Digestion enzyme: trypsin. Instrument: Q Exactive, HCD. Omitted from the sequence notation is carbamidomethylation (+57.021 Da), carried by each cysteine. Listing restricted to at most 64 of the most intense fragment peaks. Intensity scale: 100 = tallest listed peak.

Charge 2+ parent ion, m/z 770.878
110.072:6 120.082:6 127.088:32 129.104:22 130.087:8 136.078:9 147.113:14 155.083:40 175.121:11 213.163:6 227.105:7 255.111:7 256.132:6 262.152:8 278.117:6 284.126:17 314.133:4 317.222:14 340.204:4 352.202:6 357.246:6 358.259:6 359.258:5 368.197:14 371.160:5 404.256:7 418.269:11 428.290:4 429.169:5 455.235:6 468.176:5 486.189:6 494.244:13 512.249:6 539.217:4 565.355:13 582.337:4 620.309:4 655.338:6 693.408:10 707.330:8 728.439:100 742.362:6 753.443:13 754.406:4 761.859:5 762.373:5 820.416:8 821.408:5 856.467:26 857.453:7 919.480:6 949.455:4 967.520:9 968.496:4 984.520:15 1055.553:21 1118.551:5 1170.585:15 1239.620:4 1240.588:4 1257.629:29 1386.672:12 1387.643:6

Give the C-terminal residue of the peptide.
Lysine, i.e. K.

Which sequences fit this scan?
GPESDAQYQFTGIK, very strong, 99%

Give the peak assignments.
120.082 is immonium F, 127.088 is a2, 129.104 is y1-H2O, 130.087 is y1-NH3, 136.078 is immonium Y, 147.113 is y1, 155.083 is b2, 227.105 is internal PE, 256.132 is a3, 284.126 is b3, 317.222 is y3, 371.160 is b4, 418.269 is y4, 429.169 is internal PESD, 468.176 is b5-H2O, 486.189 is b5, 539.217 is b6-H2O, 620.309 is y11-H2O²⁺, 693.408 is y6, 742.362 is y13²⁺, 761.859 is precursor-H2O²⁺, 762.373 is precursor-NH3²⁺, 856.467 is y7, 984.520 is y8, 1055.553 is y9, 1170.585 is y10, 1239.620 is y11-H2O, 1240.588 is y11-NH3, 1257.629 is y11, 1386.672 is y12

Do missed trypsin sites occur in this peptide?
Missed cleavages: none.

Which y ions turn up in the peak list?
y1, y3, y4, y6, y7, y8, y9, y10, y11, y12 and y13.

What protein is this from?
ATP synthase F(0) complex subunit k, mitochondrial (ATP5MK, Q96IX5), residues 3 to 16.

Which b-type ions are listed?
b2, b3, b4 and b5.